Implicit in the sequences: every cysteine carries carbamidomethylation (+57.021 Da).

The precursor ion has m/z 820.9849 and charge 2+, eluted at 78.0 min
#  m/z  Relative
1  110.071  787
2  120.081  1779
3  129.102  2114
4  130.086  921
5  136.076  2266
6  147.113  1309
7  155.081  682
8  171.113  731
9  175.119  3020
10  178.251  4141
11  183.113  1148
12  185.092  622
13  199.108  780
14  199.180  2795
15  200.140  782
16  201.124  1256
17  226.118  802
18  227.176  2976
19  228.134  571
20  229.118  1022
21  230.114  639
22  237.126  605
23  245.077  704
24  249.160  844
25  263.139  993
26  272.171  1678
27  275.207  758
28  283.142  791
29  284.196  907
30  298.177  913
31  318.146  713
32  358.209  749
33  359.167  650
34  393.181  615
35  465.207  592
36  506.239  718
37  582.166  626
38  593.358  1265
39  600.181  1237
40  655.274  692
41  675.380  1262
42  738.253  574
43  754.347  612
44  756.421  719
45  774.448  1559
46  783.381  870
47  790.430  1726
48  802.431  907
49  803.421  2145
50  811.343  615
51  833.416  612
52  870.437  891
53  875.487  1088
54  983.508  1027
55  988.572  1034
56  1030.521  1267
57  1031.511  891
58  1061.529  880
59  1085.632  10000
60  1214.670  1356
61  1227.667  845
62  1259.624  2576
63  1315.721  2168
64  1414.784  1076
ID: LIVTEPTLVSIQTAR
Chance of being right: 99%
Calculated mass: 1639.9509 Da
Error: +2.7 ppm
Share of listed intensity explained: 32%
Precursor neutral mass: 1639.955 Da
Termini: one end was not made by the enzyme
Fragment ions: y1 at 175.12; a2 at 199.18; b2 at 227.18; y6 at 675.38; y7 at 774.45; y9 at 988.57; y10 at 1085.63; y11 at 1214.67; y12 at 1315.72; y13 at 1414.78

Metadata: The specimen is from Moorella thermoacetica ATCC 39073. Experimental condition: strain: ATCC 39073. The digesting enzyme was trypsin. Spectra were acquired by HCD fragmentation; the instrument was Orbitrap Fusion Lumos.